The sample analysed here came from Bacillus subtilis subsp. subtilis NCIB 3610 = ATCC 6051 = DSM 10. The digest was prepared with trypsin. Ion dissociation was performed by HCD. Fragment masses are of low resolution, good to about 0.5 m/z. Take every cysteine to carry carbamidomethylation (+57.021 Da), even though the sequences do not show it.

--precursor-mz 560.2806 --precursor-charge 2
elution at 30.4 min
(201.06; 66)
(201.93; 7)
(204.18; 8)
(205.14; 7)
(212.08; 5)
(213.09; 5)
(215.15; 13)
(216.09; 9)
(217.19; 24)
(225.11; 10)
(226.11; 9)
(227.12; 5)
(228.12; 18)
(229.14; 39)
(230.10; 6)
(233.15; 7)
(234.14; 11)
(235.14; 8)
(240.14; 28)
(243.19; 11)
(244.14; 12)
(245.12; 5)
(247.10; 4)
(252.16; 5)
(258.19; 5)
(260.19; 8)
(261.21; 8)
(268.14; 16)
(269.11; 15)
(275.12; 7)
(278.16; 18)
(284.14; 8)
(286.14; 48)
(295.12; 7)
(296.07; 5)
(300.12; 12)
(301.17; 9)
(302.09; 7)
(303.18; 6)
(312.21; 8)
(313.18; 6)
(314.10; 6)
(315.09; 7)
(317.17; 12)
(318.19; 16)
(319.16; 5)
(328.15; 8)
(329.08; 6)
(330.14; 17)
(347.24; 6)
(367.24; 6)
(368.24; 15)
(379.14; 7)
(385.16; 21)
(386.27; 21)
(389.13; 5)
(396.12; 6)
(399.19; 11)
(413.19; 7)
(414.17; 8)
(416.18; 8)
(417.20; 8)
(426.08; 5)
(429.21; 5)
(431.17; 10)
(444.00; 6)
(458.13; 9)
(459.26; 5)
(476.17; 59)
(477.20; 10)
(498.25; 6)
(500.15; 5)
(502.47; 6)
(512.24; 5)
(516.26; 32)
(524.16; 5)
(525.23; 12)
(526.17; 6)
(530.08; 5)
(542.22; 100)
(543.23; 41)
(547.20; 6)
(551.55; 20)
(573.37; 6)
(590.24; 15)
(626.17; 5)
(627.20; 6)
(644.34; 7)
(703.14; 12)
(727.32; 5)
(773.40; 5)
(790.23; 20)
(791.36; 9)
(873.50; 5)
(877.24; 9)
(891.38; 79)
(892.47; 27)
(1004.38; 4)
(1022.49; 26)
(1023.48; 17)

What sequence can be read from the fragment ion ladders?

The precursor at m/z 560.2806, charge 2+, has a neutral mass of 1118.547 Da.

From the C-terminus, the y series, with water plus one proton (19.018) as its origin:
y2 278.16: +259.14 = a mass that would fit C(+57.02) + V, or K/Q + M
y3 379.14: +100.98 = T
y4 476.17: +97.03 = P
y5 590.24: +114.07 = N
y7 790.23: +199.99 = a mass that would fit A + E, or L/I + S, or T + V
y8 891.38: +101.15 = T
y9 1022.49: +131.11 = M
MH+ exceeds the last y ion by 97.06, corresponding to P

With a proton (1.007) as the starting point, the b ladder from the N-terminus reads:
b2 229.14: +228.13 = a mass that would fit D + L/I, or E + V, or M + P, or N + N
b3 330.14: +101.00 = T
b(n) 644.34: +314.20 = a mass that would fit K/Q + W

What the steps support is PMT[199.99]NPT[259.14]; they leave the rest open.

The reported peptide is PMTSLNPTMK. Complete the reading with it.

SL weighs 200.116, for the gap of 199.99.
MK weighs 259.135, for the gap of 259.14.
Its calculated mass is 1118.546 Da, and the precursor gives 1118.547.

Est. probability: 0.99
Fragment annotation: a2 = 201.06 | b2 = 229.14 | y2-H2O = 260.19 | y2 = 278.16 | b3 = 330.14 | y3 = 379.14 | a4 = 389.13 | b4-H2O = 399.19 | y4 = 476.17 | y4 iso1 = 477.20 | b5-H2O = 512.24 | y5 = 590.24 | b6-H2O = 626.17 | b6-NH3 = 627.20 | b6 = 644.34 | y7-NH3 = 773.40 | y7 = 790.23 | y7 iso1 = 791.36 | y8-H2O = 873.50 | y8 = 891.38 | y8 iso1 = 892.47 | y9-H2O = 1004.38 | y9 = 1022.49 | y9 iso1 = 1023.48